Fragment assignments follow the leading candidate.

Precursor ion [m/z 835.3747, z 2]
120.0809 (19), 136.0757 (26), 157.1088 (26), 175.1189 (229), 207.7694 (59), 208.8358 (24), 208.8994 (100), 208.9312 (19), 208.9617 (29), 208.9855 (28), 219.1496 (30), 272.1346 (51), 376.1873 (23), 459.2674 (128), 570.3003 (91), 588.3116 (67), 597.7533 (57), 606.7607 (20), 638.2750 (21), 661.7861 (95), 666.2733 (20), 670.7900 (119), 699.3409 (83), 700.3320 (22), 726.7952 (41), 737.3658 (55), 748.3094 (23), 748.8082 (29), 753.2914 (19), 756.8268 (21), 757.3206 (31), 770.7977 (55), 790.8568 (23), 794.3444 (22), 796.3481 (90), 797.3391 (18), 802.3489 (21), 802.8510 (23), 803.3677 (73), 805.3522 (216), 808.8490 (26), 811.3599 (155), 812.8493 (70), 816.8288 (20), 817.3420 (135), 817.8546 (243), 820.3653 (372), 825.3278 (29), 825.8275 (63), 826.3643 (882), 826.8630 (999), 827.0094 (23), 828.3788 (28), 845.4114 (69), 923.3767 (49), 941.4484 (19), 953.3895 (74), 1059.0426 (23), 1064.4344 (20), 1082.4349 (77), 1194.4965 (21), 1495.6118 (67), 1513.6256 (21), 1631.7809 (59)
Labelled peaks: none made
Potential peptides: no reliable match
Observed mass: 1668.735 Da

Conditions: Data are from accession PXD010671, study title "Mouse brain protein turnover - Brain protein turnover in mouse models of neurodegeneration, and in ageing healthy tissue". Sample species: Mus musculus. Sample conditions: medium: heavy lysine (13C6-lysine) diet. Digested with trypsin. Instrument and fragmentation method: Q Exactive, HCD.